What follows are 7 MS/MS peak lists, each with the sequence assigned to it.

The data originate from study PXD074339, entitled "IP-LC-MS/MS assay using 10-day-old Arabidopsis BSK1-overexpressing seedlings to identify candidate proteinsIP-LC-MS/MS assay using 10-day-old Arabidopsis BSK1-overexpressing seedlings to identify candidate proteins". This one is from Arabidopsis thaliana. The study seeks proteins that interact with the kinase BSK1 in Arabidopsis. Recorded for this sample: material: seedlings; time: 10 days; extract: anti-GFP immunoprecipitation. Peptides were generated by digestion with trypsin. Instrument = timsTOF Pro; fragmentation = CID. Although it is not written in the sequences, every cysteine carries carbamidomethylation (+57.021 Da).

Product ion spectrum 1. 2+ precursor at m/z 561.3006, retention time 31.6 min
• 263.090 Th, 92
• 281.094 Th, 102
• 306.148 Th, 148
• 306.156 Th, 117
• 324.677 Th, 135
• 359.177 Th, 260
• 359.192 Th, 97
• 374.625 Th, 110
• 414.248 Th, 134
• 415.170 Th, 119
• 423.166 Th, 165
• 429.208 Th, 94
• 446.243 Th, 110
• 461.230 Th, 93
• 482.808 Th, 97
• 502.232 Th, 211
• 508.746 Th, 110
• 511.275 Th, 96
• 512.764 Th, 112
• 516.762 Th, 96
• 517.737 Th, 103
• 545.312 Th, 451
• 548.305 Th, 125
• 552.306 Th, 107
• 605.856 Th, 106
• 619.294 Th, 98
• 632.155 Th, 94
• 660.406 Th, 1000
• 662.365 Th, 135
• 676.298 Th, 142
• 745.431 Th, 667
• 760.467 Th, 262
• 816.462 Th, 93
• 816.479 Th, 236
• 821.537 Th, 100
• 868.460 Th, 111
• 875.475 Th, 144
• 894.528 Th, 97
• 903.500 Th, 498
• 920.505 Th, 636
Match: AFSASLVSPSR
ID confidence: 99%
Mods: none; Mass error: -0.9 ppm; Bond coverage: 5 of 10; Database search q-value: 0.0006
Ion assignments:
306.148	b3
359.177	b4-H2O
429.208	y4-NH3
446.243	y4
545.312	y5
552.306	prec-H2O^2
745.431	y7
816.462	y8
903.500	y9

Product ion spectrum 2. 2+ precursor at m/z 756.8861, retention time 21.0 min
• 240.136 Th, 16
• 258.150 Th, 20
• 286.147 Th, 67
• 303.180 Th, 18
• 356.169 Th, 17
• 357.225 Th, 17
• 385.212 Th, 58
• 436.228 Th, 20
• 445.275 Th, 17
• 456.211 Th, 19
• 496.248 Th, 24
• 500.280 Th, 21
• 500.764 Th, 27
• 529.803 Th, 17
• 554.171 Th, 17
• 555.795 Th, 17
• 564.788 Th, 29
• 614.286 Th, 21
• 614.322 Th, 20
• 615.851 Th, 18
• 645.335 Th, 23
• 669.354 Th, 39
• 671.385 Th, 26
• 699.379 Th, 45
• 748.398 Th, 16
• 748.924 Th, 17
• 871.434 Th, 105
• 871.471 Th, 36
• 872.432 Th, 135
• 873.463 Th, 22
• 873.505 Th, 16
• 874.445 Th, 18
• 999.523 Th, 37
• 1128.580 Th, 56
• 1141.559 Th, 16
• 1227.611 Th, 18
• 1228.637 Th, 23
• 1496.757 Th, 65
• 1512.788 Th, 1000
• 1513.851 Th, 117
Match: DGIVEKPEEAAAQR
ID confidence: 99%
Mods: none; Mass error: -0.2 ppm; Bond coverage: 7 of 13; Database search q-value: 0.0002
Ion assignments:
258.150	a3
286.147	y2-NH3
303.180	y2
385.212	b4
436.228	y8^2
496.248	b5-H2O
564.788	y10^2
614.322	y11^2
645.335	y6
699.379	y13^2
871.434	y8
999.523	y9
1128.580	y10

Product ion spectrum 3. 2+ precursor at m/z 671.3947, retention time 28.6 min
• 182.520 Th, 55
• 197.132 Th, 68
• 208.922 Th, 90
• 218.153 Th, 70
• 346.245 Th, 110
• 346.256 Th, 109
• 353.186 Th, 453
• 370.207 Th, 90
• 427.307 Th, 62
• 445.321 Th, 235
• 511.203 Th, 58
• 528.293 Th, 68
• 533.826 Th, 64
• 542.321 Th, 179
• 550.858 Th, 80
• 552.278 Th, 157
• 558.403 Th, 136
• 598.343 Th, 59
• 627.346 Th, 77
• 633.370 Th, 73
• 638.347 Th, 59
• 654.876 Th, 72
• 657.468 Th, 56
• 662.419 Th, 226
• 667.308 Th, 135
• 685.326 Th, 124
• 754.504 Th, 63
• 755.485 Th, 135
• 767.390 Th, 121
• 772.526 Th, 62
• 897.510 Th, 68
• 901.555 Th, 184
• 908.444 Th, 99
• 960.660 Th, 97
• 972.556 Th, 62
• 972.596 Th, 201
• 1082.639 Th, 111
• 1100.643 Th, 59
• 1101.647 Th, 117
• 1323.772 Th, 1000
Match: QLQAEDVIVKAK
ID confidence: 99%
Mods: none; Mass error: +6.3 ppm; Bond coverage: 9 of 11; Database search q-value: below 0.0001
Ion assignments:
218.153	y2
346.245	y3
353.186	b3-NH3
370.207	b3
427.307	y4-H2O
445.321	y4
542.321	y10-NH3^2
552.278	b5-H2O
558.403	y5
598.343	b11^2
657.468	y6
667.308	b6-H2O
685.326	b6
754.504	y7-H2O
755.485	y7-NH3
901.555	y8
972.556	y9
1082.639	y10-H2O
1100.643	y10

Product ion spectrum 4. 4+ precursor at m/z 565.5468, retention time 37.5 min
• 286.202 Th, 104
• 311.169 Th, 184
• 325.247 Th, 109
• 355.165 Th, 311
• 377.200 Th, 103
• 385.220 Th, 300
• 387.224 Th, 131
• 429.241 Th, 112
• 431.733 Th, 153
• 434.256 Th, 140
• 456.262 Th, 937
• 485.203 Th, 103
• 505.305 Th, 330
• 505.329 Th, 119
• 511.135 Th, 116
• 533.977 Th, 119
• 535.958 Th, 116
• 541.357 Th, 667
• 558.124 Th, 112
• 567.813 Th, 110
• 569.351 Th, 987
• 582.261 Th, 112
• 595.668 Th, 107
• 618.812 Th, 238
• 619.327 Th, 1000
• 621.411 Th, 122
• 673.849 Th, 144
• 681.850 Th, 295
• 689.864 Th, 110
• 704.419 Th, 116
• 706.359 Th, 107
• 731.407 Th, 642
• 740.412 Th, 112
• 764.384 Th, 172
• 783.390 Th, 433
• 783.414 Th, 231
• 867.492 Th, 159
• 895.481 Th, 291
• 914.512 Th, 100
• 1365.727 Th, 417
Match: RVEAIYYKPQEVYDAMRK
ID confidence: 90%
Mods: none; Mass error: +2.8 ppm; Bond coverage: 9 of 17; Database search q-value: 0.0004
Ion assignments:
355.165	int PQE
385.220	b3
434.256	y3
456.262	b4
505.305	y4
569.351	b5
618.812	y10^2
673.849	y11-H2O^2
764.384	y12^2
783.390	y6
895.481	b7

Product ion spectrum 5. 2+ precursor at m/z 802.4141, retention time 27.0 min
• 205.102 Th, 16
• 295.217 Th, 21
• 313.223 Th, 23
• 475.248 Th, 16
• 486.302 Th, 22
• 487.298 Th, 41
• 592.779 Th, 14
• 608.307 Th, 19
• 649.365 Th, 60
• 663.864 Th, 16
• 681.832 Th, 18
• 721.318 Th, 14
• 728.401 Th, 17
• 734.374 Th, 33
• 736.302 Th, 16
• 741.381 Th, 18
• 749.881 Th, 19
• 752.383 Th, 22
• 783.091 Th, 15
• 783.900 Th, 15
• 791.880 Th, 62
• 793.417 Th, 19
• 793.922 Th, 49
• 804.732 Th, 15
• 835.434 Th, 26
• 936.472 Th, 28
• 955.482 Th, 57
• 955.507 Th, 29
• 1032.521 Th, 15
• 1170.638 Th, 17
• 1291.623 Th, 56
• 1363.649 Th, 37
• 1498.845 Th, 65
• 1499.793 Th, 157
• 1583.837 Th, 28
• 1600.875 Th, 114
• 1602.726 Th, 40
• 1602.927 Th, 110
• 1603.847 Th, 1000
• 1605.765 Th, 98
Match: KLAPEETADYPIEK
ID confidence: 90%
Mods: none; Mass error: -0.3 ppm; Bond coverage: 7 of 13; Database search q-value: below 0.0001
Ion assignments:
295.217	b3-H2O
313.223	b3
486.302	y4
608.307	b11^2
649.365	y5
681.832	y12^2
752.383	b7-NH3
793.417	prec-H2O^2
793.922	prec-NH3^2
835.434	y7
936.472	y8
955.482	b9
1291.623	y11
1603.847	prec

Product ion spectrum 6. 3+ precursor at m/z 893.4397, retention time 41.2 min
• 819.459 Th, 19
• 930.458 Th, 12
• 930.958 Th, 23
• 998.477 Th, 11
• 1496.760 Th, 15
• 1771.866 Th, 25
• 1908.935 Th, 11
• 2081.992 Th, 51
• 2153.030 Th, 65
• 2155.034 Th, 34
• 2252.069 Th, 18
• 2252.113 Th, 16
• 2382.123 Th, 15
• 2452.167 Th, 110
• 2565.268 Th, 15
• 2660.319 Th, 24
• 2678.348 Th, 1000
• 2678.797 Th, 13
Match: LLAEVASSHSRDTEFESPYALEAR
ID confidence: 90%
Mods: none; Mass error: -0.4 ppm; Bond coverage: 7 of 23; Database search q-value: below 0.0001
Ion assignments:
930.458	b17^2
930.958	b17^2 M+1
1496.760	b14
2081.992	y18
2153.030	y19
2252.113	y20
2452.167	y22
2565.268	y23
2678.348	prec

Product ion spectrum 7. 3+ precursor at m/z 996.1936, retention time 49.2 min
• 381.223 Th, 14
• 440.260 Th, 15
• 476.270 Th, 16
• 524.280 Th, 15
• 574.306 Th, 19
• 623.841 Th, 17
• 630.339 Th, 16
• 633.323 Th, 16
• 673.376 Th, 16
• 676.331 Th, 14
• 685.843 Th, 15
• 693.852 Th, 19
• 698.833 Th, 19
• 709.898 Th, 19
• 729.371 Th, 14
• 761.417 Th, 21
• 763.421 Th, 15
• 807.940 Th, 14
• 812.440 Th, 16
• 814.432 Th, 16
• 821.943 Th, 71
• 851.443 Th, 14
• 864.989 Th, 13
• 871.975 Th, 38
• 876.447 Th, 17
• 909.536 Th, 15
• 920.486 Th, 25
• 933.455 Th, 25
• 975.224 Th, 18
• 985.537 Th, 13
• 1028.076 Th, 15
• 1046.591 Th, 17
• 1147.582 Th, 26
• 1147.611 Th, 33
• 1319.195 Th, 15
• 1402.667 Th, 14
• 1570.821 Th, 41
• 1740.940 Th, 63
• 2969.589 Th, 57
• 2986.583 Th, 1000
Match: AHGSTLFTRGETQALAVVTLGDKQMAQR
ID confidence: 90%
Mods: none; Mass error: +4.5 ppm; Bond coverage: 10 of 27; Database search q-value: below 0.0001
Ion assignments:
574.306	y10^2
623.841	y11^2
633.323	y5
673.376	y12^2
693.852	b13^2
729.371	b14^2
761.417	y6
864.989	y16^2
876.447	y7
1147.611	y10
1570.821	b15
1740.940	b17
2986.583	prec